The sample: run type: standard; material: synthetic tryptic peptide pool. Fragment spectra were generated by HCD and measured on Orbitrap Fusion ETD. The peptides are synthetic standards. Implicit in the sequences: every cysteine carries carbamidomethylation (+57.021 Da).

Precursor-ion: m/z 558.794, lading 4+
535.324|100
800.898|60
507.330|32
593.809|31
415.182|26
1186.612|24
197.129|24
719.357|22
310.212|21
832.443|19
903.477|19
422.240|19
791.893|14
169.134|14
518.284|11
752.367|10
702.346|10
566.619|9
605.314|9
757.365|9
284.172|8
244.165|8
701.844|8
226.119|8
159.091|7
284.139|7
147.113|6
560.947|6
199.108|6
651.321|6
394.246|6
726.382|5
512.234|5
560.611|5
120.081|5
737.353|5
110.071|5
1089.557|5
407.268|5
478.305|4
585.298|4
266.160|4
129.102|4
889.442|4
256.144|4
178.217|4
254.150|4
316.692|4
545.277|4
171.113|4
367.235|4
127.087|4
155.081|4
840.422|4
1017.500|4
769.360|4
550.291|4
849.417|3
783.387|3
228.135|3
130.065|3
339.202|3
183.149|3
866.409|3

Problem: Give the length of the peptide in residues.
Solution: Peptide length = 21 residues.

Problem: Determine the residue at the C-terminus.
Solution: Lysine [K].

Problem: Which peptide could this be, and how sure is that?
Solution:
1. PVLPAGPPTTDPWALNSPHHK: almost certain

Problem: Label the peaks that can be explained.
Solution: 147.11 -> y1+ +K, 284.17 -> y2+ +H, 518.28 -> y4+ +PH, 605.31 -> y5+ +S, 719.36 -> y6+ +N, 832.44 -> y7+ +L, 903.48 -> y8+ +A, 1089.56 -> y9+ +W, 545.28 -> y9++, 1186.61 -> y10+ +P, 593.81 -> y10++, 651.32 -> y11++ +D, 701.84 -> y12++ +T, 752.37 -> y13++ +T, 800.90 -> y14++ +P, 849.42 -> y15++ +P, 566.62 -> y15+++, 197.13 -> b2+ +PV, 310.21 -> b3+ +L, 407.27 -> b4+ +P, 478.31 -> b5+ +A, 535.32 -> b6+ +G, 129.10 -> y1-H2O+, 266.16 -> y2-H2O+, 585.30 -> y10-NH3++, 791.89 -> y14-H2O++, 840.42 -> y15-H2O++, 169.13 -> a2+, 507.33 -> a6+, 127.09 -> internal-GP-CO, 155.08 -> internal-GP, 171.11 -> internal-PT-CO, 199.11 -> internal-PT, 226.12 -> internal-PAG, 228.14 -> internal-LN, 256.14 -> internal-PW-CO, 284.14 -> internal-PW, 339.20 -> internal-LPAG, 415.18 -> internal-PTTD, 512.23 -> internal-PPTTD, 110.07 -> imm. H, 159.09 -> imm. W, 702.35 -> y12++ M+1

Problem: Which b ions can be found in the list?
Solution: b2, b3, b4, b5 and b6.

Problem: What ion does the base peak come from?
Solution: The peak at m/z 535.324 belongs to b6+, i.e. the first 6 residues (PVLPAG), charge 1+.

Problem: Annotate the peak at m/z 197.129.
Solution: The peak at m/z 197.129 belongs to b2+, i.e. the first 2 residues (PV), charge 1+.